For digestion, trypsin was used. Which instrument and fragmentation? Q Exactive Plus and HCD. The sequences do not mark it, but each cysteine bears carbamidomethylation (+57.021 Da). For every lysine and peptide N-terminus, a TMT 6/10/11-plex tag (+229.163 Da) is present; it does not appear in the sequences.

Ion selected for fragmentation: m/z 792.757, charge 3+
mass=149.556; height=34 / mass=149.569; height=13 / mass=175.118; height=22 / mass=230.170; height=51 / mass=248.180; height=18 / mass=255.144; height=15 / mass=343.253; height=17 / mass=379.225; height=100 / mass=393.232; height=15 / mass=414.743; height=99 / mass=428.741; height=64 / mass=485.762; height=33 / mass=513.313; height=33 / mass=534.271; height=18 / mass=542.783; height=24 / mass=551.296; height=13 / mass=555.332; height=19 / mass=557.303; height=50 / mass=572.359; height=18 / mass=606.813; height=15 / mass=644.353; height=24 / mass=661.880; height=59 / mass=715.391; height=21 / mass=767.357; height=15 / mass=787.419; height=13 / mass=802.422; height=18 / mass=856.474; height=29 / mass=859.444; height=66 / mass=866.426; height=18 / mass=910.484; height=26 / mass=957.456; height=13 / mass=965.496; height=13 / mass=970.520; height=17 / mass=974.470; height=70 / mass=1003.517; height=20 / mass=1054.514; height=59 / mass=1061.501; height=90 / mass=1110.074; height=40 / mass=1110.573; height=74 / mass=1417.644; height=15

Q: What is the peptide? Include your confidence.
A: YMENVVKPGVEDGEVPR
Estimated confidence: 99%

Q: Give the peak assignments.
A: 661.880 b7^2; 1054.514 y10; 230.170 intact tag; 557.303 y5; 910.484 b12^2; 175.118 y1; 1003.517 b14^2; 866.426 b5; 255.144 y2-NH3; 393.232 b1; 767.357 b4; 957.456 y9; 965.496 b6

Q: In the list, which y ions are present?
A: y1, y5, y9 and y10.

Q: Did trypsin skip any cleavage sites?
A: Zero.

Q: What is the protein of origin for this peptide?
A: N-acetyltransferase domain-containing protein (CTHT_0046660, G0S9P8, Chaetomium thermophilum), residues 83 to 99.

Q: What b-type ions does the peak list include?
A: b1, b4, b5, b6, b7, b12 and b14.